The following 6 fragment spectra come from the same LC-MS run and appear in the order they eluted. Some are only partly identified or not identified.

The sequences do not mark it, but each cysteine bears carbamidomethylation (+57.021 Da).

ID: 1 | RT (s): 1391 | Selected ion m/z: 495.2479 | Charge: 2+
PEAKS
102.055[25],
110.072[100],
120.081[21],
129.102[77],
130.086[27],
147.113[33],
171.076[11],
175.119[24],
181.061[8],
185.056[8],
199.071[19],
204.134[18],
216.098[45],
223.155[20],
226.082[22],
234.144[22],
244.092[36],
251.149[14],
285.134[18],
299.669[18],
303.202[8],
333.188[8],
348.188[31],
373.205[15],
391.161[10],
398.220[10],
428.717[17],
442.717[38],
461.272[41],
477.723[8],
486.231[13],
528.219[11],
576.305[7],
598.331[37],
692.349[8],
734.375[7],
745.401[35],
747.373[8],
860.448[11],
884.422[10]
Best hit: NEFHLNSK via the M+1 peak (high)
Matched intensity: 78% | Backbone bonds with an ion: 6 of 7 | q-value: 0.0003
Assignments:
147.113 y1
234.144 y2
348.188 y3
461.272 y4
598.331 y5
299.669 y5^2
745.401 y6
373.205 y6^2
244.092 b2
391.161 b3
528.219 b4
129.102 y1-18
130.086 y1-17
428.717 y7-18^2
226.082 b2-18
216.098 a2
486.231 precursor-17^2
223.155 int. HL-28
251.149 int. HL
285.134 int. FH
398.220 int. FHL
102.055 immonium E
110.072 immonium H
120.081 immonium F

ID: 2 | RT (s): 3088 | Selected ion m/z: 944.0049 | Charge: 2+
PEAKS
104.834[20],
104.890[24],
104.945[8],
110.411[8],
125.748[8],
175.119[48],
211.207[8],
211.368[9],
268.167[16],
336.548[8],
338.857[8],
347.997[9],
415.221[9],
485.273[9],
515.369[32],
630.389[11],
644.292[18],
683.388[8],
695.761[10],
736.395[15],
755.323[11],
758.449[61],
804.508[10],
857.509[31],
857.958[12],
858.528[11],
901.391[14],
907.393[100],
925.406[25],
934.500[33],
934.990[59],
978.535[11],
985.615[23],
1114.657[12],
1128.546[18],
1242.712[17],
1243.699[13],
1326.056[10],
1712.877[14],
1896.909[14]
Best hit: ATLENDEQKVGADIVKR via the M+1 peak (high)
Matched intensity: 54% | Backbone bonds with an ion: 8 of 16 | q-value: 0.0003
Assignments:
175.119 y1
515.369 y4
630.389 y5
758.449 y7
857.509 y8
985.615 y9
1242.712 y11
736.395 y13^2
415.221 b4
644.292 b6
901.391 b8
1128.546 b10
268.167 b3-18
755.323 b7-18
934.500 precursor-18^2
934.990 precursor-17^2
485.273 int. EQKV

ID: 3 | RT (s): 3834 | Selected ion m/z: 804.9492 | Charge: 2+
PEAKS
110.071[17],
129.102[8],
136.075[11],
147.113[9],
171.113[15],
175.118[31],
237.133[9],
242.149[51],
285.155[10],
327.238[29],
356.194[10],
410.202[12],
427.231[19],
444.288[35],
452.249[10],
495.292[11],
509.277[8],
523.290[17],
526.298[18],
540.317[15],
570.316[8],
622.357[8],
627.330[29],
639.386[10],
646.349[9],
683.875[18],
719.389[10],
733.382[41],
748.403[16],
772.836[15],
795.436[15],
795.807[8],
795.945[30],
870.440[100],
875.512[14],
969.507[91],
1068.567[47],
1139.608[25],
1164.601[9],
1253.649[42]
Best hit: IGAINAVVHSSDVAVR via the M+1 peak (high)
Matched intensity: 82% | Backbone bonds with an ion: 11 of 15 | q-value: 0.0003
Assignments:
175.118 y1
444.288 y4
646.349 y6
733.382 y7
870.440 y8
969.507 y9
1068.567 y10
1139.608 y11
570.316 y11^2
1253.649 y12
627.330 y12^2
683.875 y13^2
719.389 y14^2
171.113 b2
242.149 b3
540.317 b6
639.386 b7
875.512 b9
1164.601 b12
452.249 b5-17
523.290 b6-17
622.357 b7-17
795.436 precursor-18^2
795.945 precursor-17^2
237.133 int. VH
285.155 int. NAV
356.194 int. GAIN
110.071 immonium H

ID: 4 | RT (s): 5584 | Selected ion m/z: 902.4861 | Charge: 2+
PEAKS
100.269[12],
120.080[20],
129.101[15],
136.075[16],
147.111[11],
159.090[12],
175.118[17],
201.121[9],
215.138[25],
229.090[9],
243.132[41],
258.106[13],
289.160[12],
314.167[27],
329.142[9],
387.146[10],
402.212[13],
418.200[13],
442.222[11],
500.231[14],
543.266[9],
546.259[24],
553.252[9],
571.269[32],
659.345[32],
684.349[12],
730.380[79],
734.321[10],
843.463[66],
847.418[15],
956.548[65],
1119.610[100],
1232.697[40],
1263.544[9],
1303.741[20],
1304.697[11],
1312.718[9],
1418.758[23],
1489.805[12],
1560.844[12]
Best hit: IEAADALYLIALQEGGR via the M+1 peak (high)
Matched intensity: 82% | Backbone bonds with an ion: 14 of 16 | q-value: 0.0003
Assignments:
175.118 y1
289.160 y3
418.200 y4
546.259 y5
659.345 y6
730.380 y7
843.463 y8
956.548 y9
1119.610 y10
1232.697 y11
1303.741 y12
1418.758 y13
1489.805 y14
1560.844 y15
243.132 b2
314.167 b3
500.231 b5
571.269 b6
684.349 b7
847.418 b8
553.252 b6-18
215.138 a2
258.106 int. QE
329.142 int. AADA
387.146 int. EAAD
136.075 immonium Y

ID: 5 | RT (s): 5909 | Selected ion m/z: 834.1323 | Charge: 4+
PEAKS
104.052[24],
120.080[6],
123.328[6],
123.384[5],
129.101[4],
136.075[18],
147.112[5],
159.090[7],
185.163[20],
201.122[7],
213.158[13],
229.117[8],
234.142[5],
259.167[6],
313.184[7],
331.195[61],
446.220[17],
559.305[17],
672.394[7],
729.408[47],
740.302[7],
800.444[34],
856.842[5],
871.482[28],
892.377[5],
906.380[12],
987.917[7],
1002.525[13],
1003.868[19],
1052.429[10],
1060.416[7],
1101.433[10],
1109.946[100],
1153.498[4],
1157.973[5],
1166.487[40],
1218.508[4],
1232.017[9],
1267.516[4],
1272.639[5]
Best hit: VLSNDNPNWGYNAATGVYEDLMAAGIIDPSK with a calcium ion in place of two protons (+37.947 Da) (unlocalised) (low)
Assignments:
147.112 y1
234.142 y2
331.195 y3
446.220 y4
559.305 y5
672.394 y6
729.408 y7
800.444 y8
871.482 y9
1002.525 y10
213.158 b2
129.101 y1-18
313.184 y3-18
185.163 a2
201.122 int. LS
229.117 int. DL
104.052 immonium M
136.075 immonium Y
159.090 immonium W

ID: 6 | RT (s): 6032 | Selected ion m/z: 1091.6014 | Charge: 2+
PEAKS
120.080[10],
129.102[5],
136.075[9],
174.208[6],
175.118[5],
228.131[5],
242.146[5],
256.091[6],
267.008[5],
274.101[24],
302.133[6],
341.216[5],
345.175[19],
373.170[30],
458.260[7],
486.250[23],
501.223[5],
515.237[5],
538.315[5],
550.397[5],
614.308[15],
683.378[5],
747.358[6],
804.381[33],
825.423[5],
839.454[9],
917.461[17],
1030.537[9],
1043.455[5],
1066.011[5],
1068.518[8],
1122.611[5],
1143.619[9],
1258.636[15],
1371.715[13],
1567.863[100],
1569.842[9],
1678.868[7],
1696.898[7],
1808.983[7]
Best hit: ASDVLQPVLDLLLGSGGEELR via the M+1 peak (fairly high)
Matched intensity: 78% | Backbone bonds with an ion: 12 of 20 | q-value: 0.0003
Assignments:
175.118 y1
747.358 y7
804.381 y8
917.461 y9
1030.537 y10
1143.619 y11
1258.636 y12
1371.715 y13
1567.863 y15
1808.983 y17
274.101 b3
373.170 b4
486.250 b5
614.308 b6
1678.868 y16-17
839.454 y16-18^2
256.091 b3-18
345.175 a4
458.260 a5
242.146 int. LQ
302.133 int. SDV
341.216 int. VLQ
538.315 int. PVLDL

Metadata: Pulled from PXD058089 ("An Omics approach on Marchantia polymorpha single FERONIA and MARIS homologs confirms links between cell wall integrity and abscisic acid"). This one is from Marchantia polymorpha. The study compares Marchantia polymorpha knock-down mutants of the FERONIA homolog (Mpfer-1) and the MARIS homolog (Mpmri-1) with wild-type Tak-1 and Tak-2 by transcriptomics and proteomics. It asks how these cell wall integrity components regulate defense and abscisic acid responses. Proteolytic enzyme: trypsin. Tandem mass spectra were obtained on Q Exactive Plus by means of HCD fragmentation.